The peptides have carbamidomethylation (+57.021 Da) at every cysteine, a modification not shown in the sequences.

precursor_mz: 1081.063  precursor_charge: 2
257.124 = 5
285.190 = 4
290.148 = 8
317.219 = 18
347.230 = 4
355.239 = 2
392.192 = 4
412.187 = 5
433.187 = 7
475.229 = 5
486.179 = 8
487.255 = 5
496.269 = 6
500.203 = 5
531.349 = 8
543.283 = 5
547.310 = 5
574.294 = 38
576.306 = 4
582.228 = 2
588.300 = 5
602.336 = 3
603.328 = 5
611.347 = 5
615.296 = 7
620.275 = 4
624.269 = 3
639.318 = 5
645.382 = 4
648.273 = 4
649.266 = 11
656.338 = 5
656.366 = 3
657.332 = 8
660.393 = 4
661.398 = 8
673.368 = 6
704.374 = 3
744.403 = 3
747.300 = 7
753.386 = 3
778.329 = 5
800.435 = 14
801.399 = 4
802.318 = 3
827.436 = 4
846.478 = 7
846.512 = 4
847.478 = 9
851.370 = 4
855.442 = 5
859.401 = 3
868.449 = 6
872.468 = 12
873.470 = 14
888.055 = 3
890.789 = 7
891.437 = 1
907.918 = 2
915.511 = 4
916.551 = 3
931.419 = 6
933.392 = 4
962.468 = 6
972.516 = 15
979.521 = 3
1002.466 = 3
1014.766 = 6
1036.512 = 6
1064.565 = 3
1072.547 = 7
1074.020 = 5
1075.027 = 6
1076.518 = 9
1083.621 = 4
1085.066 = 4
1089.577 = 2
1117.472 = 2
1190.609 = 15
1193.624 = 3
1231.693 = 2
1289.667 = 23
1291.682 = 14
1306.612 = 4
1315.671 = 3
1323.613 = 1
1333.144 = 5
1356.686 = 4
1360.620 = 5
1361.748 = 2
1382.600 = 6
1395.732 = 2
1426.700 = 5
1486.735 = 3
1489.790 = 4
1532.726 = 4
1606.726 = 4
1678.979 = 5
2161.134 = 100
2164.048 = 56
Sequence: AAAVNFVQAVSQEWETLGIK
Confidence: very likely
Alternative assignments: none close
Modifications: none
Elemental formula: C98H153N25O30
Calculated monoisotopic mass: 2160.1215 Da
Matched intensity: 34%
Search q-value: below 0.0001
Measured neutral mass: 2160.111 Da
Fragment assignments:
precursor 2161.134
b6 574.294
y11 1289.667
y3 317.219
y10 1190.609
b9 872.468
y5 531.349
y7 846.478
precursor-NH3²⁺ 1072.547
b7 673.368
b7-NH3 656.338
b9-NH3 855.442
y6 660.393
b13 1315.671

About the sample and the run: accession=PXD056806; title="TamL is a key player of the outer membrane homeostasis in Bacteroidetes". The sample was obtained from Flavobacterium johnsoniae. Experimental condition: medium: CYE medium. Digestion protease: trypsin. Instrument used: timsTOF Pro.